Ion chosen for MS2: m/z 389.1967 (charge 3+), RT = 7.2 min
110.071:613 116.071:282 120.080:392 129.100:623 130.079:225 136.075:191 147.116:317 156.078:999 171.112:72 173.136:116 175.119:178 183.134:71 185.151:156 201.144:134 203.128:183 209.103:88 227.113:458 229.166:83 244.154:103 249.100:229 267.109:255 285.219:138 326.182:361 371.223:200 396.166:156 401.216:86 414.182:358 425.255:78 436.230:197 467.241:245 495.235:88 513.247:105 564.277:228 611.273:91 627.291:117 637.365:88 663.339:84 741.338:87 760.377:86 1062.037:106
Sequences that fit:
#1 EHFVNNVVAH - 99%
Mods: none
Theoretical neutral mass: 1164.5676 Da
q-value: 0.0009
Labelled peaks: 110.071 -> immonium H; 120.080 -> immonium F; 156.078 -> y1; 171.112 -> internal VA; 209.103 -> y2-H2O; 227.113 -> y2; 249.100 -> b2-H2O; 267.109 -> b2; 326.182 -> y3; 396.166 -> b3-H2O; 414.182 -> b3; 425.255 -> y4; 495.235 -> b4-H2O; 513.247 -> b4; 627.291 -> b5; 741.338 -> b6

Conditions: Proteolytic enzyme: trypsin.